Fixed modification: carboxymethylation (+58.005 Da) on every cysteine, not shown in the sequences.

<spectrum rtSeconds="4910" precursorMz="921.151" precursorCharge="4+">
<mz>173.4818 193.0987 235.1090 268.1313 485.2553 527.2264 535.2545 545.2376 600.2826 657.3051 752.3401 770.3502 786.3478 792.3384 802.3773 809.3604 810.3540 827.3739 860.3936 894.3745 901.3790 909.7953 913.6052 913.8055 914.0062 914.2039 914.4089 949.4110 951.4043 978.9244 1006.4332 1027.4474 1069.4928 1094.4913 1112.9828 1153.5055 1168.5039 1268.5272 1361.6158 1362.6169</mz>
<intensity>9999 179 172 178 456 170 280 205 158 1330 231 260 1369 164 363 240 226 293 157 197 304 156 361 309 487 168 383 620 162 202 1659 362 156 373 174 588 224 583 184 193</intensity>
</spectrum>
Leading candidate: GSQGSQGPAGPP[Oxidation]GP[Oxidation]PGPP[Oxidation]GPP[Oxidation]GPSGGGYDFGYEGDFYR [very low, 15%]; else GSQGSQGPAGPP[Oxidation]GPP[Oxidation]GP[Oxidation]PGPP[Oxidation]GPSGGGYDFGYEGDFYR [very low, 15%]
Measured neutral mass: 3680.575 Da
Matched peaks for the first candidate:
485.2553 y3 +FYR
600.2826 y4 +D
657.3051 y5 +G
786.3478 y6 +E
949.4110 y7 +Y
1006.4332 y8 +G
1153.5055 y9 +F
1268.5272 y10 +D
978.9244 y18 2+
1027.4474 y19 2+ +P
545.2376 b6
770.3502 b9 +GPA
827.3739 b10 +G
1094.4913 b13 +PP[Oxidation]G
1361.6158 b16 +P[Oxidation]PG
527.2264 b6-H2O
752.3401 b9-H2O
809.3604 b10-H2O
810.3540 b10-NH3
268.1313 internal-GPP[Oxidation]
535.2545 internal-PP[Oxidation]GP[Oxidation]PG
1362.6169 b16 isotope

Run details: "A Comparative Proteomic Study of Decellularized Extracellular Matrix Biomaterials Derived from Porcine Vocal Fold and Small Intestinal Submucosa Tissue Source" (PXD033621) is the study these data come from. This sample is of Sus scrofa origin. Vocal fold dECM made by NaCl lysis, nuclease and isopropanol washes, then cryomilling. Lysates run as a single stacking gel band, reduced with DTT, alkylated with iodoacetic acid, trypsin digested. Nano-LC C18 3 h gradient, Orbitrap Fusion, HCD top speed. Experimental condition: material: small intestinal submucosa; treatment: decellularized (commercial). The proteins were cleaved with trypsin. Note that the instrument was Orbitrap Fusion.